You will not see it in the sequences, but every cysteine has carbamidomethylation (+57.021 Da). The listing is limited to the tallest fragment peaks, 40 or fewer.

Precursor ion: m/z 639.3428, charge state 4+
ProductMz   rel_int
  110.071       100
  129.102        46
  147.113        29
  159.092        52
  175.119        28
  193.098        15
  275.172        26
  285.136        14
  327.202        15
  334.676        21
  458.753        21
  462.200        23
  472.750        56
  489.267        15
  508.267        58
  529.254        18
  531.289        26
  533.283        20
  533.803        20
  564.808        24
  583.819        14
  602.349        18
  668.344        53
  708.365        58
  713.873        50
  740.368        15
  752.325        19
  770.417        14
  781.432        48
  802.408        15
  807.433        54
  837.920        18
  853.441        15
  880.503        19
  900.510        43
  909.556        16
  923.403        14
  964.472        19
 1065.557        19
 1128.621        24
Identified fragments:
m/z 175.119: y1 +R
m/z 531.289: y4 +EVQ
m/z 668.344: y5 +H
m/z 334.676: y5++
m/z 781.432: y6 +L
m/z 880.503: y7 +V
m/z 533.283: y9++ +NA
m/z 583.819: y10++ +T
m/z 713.873: y12++ +PY
m/z 770.417: y13++ +L
m/z 708.365: b6
m/z 807.433: b7 +V
m/z 472.750: b8++ +H
m/z 508.267: b9++ +A
m/z 1128.621: b10 +L
m/z 564.808: b10++
m/z 802.408: b14++
m/z 837.920: b15++ +A
m/z 110.071: immonium H
Candidate sequences: {"LPRPEDVHALPYTNAVLHEVQR": "99%"}
Calculated monoisotopic mass: 2553.3452 Da | Error: -1.2 ppm | Protein: Cytochrome P450 2W1 (CYP2W1, F1MXW1) | Location: 432-453

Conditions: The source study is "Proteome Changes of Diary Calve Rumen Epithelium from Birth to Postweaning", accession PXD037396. Organism(s): Bos taurus. Sample details: strain: Holstein; material: rumen epithelium. The proteins had been digested by trypsin. Acquired on Q Exactive HF with HCD.